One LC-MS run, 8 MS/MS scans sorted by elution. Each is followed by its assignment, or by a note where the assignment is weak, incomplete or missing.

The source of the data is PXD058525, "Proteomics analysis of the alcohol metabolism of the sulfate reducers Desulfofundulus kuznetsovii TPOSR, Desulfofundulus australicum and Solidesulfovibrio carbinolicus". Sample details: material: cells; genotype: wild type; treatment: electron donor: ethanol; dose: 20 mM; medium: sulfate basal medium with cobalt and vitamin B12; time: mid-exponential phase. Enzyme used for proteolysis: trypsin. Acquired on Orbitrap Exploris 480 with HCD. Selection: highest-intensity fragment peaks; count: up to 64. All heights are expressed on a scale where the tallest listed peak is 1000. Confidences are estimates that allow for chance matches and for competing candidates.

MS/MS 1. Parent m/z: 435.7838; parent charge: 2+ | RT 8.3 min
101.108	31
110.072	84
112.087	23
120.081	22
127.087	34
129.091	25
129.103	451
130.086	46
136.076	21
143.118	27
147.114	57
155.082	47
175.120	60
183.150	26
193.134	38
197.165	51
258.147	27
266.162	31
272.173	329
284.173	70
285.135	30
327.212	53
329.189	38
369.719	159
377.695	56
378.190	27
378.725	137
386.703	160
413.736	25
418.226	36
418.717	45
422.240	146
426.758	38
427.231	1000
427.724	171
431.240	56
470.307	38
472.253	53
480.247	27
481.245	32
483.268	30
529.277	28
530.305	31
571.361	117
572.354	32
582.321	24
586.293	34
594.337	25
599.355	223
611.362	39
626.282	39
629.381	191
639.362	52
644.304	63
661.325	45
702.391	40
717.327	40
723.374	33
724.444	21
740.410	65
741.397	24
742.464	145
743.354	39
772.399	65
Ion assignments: 147.114 is y1, 284.173 is y2, 431.240 is y3, 530.305 is y4, 629.381 is y5, 742.464 is y6, 724.444 is b6, 129.103 is y1-H2O, 130.086 is y1-NH3, 266.162 is y2-H2O, 101.108 is a1, 110.072 is H immonium, 120.081 is F immonium
Top candidate: KIVVFHK (0.90)
Molecular formula: C43H71N11O8 | Theoretical neutral mass: 869.5487 Da | Precursor mass error: +5.0 ppm | Cleavages seen: 6 of 6 | Protein match: Large ribosomal subunit protein bL21 (rplU, A0A4P6HMB0) | Residues: 70-76

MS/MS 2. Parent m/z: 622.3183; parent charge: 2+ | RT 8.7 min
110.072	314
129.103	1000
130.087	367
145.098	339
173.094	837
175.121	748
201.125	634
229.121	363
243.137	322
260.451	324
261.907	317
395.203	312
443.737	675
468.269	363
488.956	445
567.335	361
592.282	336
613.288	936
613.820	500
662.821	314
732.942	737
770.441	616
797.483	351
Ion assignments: no ion series assigned
Top candidate: no confident match

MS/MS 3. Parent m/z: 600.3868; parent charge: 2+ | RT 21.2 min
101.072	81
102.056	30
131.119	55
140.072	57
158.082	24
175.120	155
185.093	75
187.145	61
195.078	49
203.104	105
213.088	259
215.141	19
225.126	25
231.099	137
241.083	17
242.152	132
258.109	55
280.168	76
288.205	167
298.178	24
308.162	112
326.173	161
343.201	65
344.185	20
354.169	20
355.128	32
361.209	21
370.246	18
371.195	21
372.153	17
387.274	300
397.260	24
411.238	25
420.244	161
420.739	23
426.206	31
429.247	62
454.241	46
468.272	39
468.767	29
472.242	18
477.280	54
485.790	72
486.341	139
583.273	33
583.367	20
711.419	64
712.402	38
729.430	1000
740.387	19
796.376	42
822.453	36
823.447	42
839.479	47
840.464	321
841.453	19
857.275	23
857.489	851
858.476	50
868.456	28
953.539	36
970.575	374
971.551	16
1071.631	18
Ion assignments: no ion series assigned
Top candidate: none found
Seems to contain ions of: ETLQENVVLR (2+, m/z 600.84): 175.120 is y1, 231.099 is b2, 288.205 is y2, 387.274 is y3, 472.242 is b4, 486.341 is y4, 729.430 is y6, 857.489 is y7

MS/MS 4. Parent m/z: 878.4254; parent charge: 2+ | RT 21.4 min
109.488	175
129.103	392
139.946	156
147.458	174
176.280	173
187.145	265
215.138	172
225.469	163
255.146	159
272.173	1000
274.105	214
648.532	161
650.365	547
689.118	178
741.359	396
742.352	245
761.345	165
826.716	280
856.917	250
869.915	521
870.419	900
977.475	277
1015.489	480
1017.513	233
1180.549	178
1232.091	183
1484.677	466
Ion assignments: 272.173 is y2, 1015.489 is y8, 741.359 is b7, 1484.677 is b13, 255.146 is y2-NH3, 869.915 is p-NH3^2, 870.419 is p-NH3^2+i
Top candidate: RAATPEDEEAVWEPR (0.60)

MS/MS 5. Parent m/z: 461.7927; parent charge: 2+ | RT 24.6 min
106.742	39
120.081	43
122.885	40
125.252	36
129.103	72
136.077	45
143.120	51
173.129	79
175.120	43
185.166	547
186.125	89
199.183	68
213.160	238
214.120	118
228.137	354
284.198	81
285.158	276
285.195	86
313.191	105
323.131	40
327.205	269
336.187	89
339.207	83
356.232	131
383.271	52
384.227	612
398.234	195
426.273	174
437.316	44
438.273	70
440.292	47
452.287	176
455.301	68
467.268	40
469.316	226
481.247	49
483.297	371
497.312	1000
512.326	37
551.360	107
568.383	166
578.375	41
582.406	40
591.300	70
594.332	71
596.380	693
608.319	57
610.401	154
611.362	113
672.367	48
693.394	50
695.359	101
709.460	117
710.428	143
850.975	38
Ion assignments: no ion series assigned
Top candidate: no peptide assigned

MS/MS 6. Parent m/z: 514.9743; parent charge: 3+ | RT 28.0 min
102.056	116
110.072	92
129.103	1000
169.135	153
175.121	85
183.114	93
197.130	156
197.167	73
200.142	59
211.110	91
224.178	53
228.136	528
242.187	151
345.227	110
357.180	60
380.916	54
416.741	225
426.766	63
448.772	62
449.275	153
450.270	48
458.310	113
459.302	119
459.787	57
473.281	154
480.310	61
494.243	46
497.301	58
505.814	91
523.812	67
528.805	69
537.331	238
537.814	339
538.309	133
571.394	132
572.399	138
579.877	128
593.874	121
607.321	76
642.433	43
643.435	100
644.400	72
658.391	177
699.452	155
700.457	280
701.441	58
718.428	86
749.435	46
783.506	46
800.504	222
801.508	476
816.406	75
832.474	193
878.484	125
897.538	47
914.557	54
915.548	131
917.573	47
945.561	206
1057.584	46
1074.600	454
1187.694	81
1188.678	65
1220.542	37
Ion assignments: no ion series assigned
Top candidate: not identified
Seems to contain ions of: LNTGAILGLR (2+, m/z 514.32): 175.121 is y1, 228.136 is b2, 345.227 is y3, 458.310 is y4, 571.394 is y5, 642.433 is y6, 699.452 is y7, 800.504 is y8

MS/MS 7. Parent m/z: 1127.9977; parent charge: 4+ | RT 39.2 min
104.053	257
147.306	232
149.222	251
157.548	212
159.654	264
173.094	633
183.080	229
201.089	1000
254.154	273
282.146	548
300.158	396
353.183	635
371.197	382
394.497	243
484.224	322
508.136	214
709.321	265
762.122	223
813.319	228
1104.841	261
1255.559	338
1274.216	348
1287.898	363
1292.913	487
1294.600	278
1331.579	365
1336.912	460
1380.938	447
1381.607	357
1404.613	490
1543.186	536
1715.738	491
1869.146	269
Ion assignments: no ion series assigned
Top candidate: unassigned

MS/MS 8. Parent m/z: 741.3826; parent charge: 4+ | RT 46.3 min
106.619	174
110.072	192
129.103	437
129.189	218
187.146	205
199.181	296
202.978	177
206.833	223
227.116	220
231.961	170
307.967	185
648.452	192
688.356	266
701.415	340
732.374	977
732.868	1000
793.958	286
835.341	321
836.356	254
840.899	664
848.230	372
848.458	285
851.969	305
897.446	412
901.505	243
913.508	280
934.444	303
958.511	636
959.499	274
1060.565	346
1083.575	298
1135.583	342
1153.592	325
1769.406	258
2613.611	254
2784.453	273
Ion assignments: 701.415 is y6, 1060.565 is y9, 958.511 is y17^2, 835.341 is b7, 110.072 is H immonium
Top candidate: HFTNGYDVIDVDGVRLTFPDGWGLLR (0.60)